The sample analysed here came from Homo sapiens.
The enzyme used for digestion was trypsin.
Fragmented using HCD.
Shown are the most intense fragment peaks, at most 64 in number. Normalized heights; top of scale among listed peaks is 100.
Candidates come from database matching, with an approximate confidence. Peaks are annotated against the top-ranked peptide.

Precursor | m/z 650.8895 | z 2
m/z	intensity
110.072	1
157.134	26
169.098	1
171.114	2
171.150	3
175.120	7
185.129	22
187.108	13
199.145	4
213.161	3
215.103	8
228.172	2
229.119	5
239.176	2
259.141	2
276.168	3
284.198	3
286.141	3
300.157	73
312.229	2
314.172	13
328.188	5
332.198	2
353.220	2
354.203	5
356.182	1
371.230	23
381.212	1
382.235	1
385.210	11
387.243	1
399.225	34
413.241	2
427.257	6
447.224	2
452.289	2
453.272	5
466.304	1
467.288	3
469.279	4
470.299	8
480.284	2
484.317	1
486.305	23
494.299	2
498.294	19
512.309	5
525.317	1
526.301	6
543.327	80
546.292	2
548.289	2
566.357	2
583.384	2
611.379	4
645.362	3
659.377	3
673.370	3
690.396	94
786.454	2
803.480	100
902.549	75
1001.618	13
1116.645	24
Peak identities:
y1 +R	175.120
y2 +T	276.168
y4 +PL	486.305
y5 +G	543.327
y6 +F	690.396
y7 +L	803.480
y8 +V	902.549
y9 +V	1001.618
y10 +D	1116.645
b2 +AL	185.129
b3 +D	300.157
b4 +V	399.225
b5 +V	498.294
b6 +L	611.379
y2-NH3	259.141
y4-NH3	469.279
y5-H2O	525.317
y5-NH3	526.301
y6-NH3	673.370
y7-NH3	786.454
b4-H2O	381.212
b5-H2O	480.284
a2	157.134
a4	371.230
a5	470.299
a6	583.384
internal VV-CO	171.150
internal DV-CO	187.108
internal VV	199.145
internal VL	213.161
internal DV	215.103
internal LD	229.119
internal VVL	312.229
internal DVV	314.172
internal LDV	328.188
internal LDVV	427.257
Best match: ALDVVLFGPLTR
Est. probability: 0.99
Theoretical neutral mass: 1299.7551 Da
Mass error: +7.2 ppm
Share of listed intensity explained: 91%
Source protein: Stromal interaction molecule 2 (STIM2, Q9P246)
Location: 198-209
Order not shown by the fragments: A1-L2, P9-L10